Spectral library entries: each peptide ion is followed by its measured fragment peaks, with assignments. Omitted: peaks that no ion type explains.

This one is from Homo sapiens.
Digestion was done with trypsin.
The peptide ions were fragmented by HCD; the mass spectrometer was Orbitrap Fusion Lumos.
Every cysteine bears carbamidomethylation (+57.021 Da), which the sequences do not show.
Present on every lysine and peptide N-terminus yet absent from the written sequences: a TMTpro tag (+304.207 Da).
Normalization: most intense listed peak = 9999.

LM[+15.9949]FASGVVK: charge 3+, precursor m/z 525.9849
120.081   4555 = imm. F
157.097   144 = int(GV)
159.077   131 = int(AS)
244.129   281 = int(SGV)
275.698   402 = y2²⁺
288.134   360 = int(FAS-H2O)
305.214   843 = intact tag
306.145   171 = int(FAS)
390.303   361 = a1
418.299   3527 = b1
451.320   9999 = y1
501.336   840 = b2-CH4SO
550.389   9843 = y2
565.334   7348 = b2
648.404   682 = b3-CH4SO
649.457   787 = y3
684.407   485 = a3
706.479   1191 = y4
712.402   4943 = b3
719.441   514 = b4-CH4SO
755.446   258 = a4
783.439   1346 = b4
793.510   2231 = y5
806.471   264 = b5-CH4SO
852.458   155 = b5-H2O
863.494   991 = b6-CH4SO
870.471   876 = b5
909.482   622 = b6-H2O
927.493   3996 = b6
962.561   226 = b7-CH4SO
1026.560   715 = b7
How sure: high, 99%